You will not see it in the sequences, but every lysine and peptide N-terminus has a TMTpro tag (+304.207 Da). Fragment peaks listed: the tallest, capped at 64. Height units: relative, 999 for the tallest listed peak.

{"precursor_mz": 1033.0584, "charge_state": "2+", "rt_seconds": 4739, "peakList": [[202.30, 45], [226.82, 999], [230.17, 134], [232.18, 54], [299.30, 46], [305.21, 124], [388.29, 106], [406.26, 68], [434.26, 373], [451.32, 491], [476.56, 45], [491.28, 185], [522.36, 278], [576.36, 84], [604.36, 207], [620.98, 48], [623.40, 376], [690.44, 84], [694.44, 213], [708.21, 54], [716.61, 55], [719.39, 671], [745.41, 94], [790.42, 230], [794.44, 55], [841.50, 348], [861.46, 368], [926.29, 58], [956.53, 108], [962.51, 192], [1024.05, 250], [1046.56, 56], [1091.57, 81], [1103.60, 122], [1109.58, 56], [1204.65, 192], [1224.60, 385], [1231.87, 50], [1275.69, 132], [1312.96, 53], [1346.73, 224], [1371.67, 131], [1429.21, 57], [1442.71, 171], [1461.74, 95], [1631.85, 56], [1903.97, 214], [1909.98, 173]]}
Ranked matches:
1) EGIDAATFDFATAK [almost certain]
Modified residues: only the fixed ones; Chemical formula: C81[13C]14H147N17[15N]4O29; Theoretical neutral mass: 2064.1025 Da; Mass error: -0.1 ppm; Intensity explained: 71%; Protein's organism: Bdellovibrio bacteriovorus; Measured neutral mass: 2064.102 Da
Explained peaks:
ion	m/z
b4	719.39
y1	451.32
b9	1224.60
y3	623.40
b1	434.26
b6	861.46
y5	841.50
y2	522.36
parent-H2O(2+)	1024.05
b5	790.42
y10	1346.73
y4	694.44
b3	604.36
y8	1204.65
b7	962.51
b2	491.28
b11	1442.71
y9	1275.69
b10	1371.67
whole tag	305.21
y7	1103.60
y6	956.53
y11	1461.74
a3	576.36
b8-H2O	1091.57
a1	406.26
y13	1631.85
b8	1109.58

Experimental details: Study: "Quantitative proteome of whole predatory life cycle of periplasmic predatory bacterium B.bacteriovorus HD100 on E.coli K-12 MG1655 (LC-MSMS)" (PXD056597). Sampled organism(s): Bdellovibrio bacteriovorus HD100. Conditions of this sample: strain: HD100 and K-12 MG1655; material: cell pellet; genotype: wild type; medium: Ca/HEPES buffer. The digestion used trypsin. MS used: Orbitrap Fusion Lumos.